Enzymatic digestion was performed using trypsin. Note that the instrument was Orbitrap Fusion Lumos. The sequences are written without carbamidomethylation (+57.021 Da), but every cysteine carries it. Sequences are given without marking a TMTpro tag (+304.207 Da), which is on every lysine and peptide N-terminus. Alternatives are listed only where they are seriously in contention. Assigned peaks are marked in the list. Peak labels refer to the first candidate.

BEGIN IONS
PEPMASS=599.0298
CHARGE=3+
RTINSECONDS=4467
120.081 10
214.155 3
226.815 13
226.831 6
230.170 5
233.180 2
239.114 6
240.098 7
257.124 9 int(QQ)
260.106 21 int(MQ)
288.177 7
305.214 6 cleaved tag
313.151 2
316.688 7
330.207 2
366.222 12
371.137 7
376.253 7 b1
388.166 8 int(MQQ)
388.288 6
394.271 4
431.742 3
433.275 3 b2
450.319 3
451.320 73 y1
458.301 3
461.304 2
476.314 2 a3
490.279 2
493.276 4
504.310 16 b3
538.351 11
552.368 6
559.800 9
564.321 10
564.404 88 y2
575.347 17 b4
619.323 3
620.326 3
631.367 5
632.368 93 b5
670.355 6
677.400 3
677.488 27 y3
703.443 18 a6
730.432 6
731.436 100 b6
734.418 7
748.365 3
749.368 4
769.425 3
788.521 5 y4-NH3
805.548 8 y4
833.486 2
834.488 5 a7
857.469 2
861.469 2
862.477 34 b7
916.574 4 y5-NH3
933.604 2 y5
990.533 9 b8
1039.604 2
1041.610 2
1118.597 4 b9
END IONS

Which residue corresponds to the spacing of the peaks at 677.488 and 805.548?
A residue mass of 128.059, that of glutamine (Q), matches the observed gap of 128.060.

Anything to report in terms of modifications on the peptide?
No, there is none to report.

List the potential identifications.
AGAAGVMQQIIK [99%]

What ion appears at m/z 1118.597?
Identity of m/z 1118.597: b9 - the first 9 residues (AGAAGVMQQ), charge 1+.

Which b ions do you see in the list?
b1, b2, b3, b4, b5, b6, b7, b8 and b9.